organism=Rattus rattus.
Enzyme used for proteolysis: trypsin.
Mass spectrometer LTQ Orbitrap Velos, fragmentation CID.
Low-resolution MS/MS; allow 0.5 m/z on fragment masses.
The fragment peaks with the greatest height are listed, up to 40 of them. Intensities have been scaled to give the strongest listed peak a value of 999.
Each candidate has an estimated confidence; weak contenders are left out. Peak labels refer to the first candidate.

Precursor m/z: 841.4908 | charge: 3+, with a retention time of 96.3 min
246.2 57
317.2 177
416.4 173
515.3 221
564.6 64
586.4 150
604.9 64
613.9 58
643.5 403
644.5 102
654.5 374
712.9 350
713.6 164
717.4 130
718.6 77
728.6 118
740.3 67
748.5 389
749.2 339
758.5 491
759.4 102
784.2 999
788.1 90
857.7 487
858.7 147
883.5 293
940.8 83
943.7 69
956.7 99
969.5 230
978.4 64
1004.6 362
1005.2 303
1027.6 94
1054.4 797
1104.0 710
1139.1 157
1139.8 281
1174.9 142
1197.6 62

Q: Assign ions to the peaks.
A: y2 246.2; y3 317.2; y4 416.4; y5 515.3; y6 586.4; y7 643.5; y8 758.5; y9 857.7; y10 956.7; y11 1027.6; y13 1197.6; b4 717.4; b6 943.7; b8 1139.8; b9(2+) 613.9; b11(2+) 712.9; b12(2+) 748.5; b13(2+) 784.2; b16(2+) 940.8; b17(2+) 969.5; b18(2+) 1004.6; b19(2+) 1054.4; b20(2+) 1104.0; b21(2+) 1139.1; b22(2+) 1174.9; y7 M+1 644.5; b4 M+1 718.6; y8 M+1 759.4; y9 M+1 858.7

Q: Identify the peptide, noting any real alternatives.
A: [iTRAQ8plex]-VELAPEPVSVVAAVVDGAVVAAR
Estimated confidence: confident, 99%

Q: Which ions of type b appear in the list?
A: b4, b6, b8, b9, b11, b12, b13, b16, b17, b18, b19, b20, b21 and b22.

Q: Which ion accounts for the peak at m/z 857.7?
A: Ion: y9. m/z: 857.7. Corresponds to the last 9 residues (VDGAVVAAR), charge 1+.

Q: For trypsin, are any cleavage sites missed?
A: Missed sites: 0.

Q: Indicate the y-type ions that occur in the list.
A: y2, y3, y4, y5, y6, y7, y8, y9, y10, y11 and y13.